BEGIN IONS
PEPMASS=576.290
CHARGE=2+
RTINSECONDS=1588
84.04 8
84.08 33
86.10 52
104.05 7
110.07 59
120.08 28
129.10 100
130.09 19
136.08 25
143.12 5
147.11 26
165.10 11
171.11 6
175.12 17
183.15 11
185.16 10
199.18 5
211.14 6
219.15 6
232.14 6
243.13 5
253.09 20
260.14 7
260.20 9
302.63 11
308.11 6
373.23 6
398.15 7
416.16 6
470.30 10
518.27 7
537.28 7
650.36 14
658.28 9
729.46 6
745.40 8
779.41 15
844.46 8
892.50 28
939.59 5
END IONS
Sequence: HDYIEYALK [0.99]
Modifications: none
Chemical formula: C54H78N12O16
Matched intensity: 59%
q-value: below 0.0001
From protein: Ectonucleotide pyrophosphatase:phosphodiesterase (EmuJ_001135700, A0A068YFN2)
Residues: 52-60
Measured neutral mass: 1150.565 Da
Order not fixed by the main ion series: H1-D2, I4-E5, Y6-A7
Assigned peaks: 84.04 imm E-18, 84.08 imm K-17, 86.10 imm L/I, 110.07 imm H, 129.10 y_1-18, 130.09 y_1-17, 136.08 imm Y, 147.11 y_1, 253.09 b_2, 260.20 y_2, 398.15 b_3-18, 416.16 b_3, 658.28 b_5
Probable second peptide in the scan: MKLELAQYR (2+, m/z 576.32): 175.12 y_1, 260.14 b_2, 373.23 b_3, 537.28 y_4, 650.36 y_5, 779.41 y_6

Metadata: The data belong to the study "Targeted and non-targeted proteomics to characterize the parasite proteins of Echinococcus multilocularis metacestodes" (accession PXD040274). Sample organism: Echinococcus multilocularis. Sample details: material: metacestode vesicle tissue; method: nanoLC C18, Q Exactive, data-dependent label-free. The peptides result from digestion with trypsin. The method of fragmentation was HCD.